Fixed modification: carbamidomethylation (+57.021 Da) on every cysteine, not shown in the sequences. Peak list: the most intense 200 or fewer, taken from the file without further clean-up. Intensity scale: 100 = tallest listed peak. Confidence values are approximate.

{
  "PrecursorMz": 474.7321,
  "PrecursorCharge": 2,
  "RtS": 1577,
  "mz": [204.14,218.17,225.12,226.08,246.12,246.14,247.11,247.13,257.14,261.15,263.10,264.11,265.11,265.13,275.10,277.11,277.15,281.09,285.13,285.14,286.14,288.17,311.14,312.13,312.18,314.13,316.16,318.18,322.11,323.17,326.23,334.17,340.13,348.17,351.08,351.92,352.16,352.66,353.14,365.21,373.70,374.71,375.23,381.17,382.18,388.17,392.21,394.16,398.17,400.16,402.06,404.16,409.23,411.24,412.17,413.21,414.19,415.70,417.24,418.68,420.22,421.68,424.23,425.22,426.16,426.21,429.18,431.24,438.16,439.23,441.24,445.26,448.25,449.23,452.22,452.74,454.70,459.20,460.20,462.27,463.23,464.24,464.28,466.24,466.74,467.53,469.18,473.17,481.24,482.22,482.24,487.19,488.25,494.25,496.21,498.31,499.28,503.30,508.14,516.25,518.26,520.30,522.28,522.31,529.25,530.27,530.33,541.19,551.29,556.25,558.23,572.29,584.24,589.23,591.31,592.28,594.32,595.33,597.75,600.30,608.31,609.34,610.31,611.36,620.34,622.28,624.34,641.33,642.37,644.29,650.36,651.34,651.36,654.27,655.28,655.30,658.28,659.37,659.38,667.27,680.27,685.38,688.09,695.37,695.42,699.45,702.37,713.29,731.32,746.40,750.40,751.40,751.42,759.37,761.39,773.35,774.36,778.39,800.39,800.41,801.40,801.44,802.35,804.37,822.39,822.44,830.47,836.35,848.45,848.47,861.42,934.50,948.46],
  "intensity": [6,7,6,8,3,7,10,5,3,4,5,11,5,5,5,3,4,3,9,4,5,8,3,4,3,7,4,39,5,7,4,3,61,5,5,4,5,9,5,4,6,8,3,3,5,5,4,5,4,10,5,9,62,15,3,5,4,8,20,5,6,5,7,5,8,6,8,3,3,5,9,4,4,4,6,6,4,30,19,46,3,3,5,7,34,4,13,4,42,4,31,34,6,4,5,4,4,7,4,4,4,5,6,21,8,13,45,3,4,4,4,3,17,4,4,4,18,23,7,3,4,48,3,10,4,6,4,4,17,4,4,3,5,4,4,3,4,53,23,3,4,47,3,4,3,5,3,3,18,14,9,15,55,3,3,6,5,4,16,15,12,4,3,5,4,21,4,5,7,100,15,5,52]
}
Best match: SDHFPFAK
Estimated confidence: confident
Alternative assignments: n/a
Calculated monoisotopic mass: 947.4501 Da | Intensity explained: 22% | Cleavages seen: 7 of 7 | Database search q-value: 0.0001 | From protein: M28-family zinc peptidase (CCNA_03205, A0A0H3CE84) | Protein's organism: Caulobacter vibrioides | Stretches of unproven order: none
Matched peaks: a3 (312.13); b3-H2O (322.11); b3 (340.13); y6(2+) (373.70); a4 (459.20); a4 13C (460.20); y4 (462.27); b4-H2O (469.18); b4 (487.19); b5 (584.24); y5 (609.34); b6-H2O (713.29); b6 (731.32); y6 (746.40); a7 (774.36); b7 (802.35); y7 (861.42); prec (948.46)

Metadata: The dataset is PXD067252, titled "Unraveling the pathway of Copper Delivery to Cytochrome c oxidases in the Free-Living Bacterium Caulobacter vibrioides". This one is from Caulobacter vibrioides NA1000. Sample conditions: strain: NA1000; material: whole cells. Digest: trypsin. Run on timsTOF Pro.